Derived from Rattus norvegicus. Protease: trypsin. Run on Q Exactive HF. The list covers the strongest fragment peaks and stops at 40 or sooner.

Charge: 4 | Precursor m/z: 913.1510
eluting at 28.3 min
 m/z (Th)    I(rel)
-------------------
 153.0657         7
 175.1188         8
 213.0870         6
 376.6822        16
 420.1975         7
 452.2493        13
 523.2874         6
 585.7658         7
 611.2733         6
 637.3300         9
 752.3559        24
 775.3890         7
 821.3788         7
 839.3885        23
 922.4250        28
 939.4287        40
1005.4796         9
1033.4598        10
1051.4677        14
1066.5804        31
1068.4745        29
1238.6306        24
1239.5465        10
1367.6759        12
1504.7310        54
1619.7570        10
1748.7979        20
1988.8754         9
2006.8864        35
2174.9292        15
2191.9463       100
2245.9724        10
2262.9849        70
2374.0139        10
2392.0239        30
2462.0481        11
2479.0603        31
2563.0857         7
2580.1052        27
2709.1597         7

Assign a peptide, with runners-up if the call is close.
(tmtpro)-M(ox)ANDSTETSEAGEEEEDHEGDSENK(tmtpro)ER - confident

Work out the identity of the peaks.
| m/z | ion |
|---|---|
| 175.1188 | y1 |
| 452.2493 | b1 |
| 523.2874 | b2 |
| 637.3300 | b3 |
| 752.3559 | b4 |
| 775.3890 | b5-CH4SO |
| 821.3788 | b5-H2O |
| 839.3885 | b5 |
| 922.4250 | b6-H2O |
| 939.4287 | y13++ |
| 1005.4796 | b7-CH4SO |
| 1051.4677 | b7-H2O |
| 1066.5804 | y6 |
| 1068.4745 | y15++ |
| 1238.6306 | y8 |
| 1239.5465 | b9-H2O |
| 1367.6759 | y9 |
| 1504.7310 | y10 |
| 1619.7570 | y11 |
| 1748.7979 | y12 |
| 1988.8754 | y14-H2O |
| 2006.8864 | y14 |
| 2174.9292 | y16-H2O |
| 2245.9724 | y17-H2O |
| 2462.0481 | y19-H2O |
| 2563.0857 | y20-H2O |

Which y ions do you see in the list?
y1, y6, y8, y9, y10, y11, y12, y13, y14 and y15.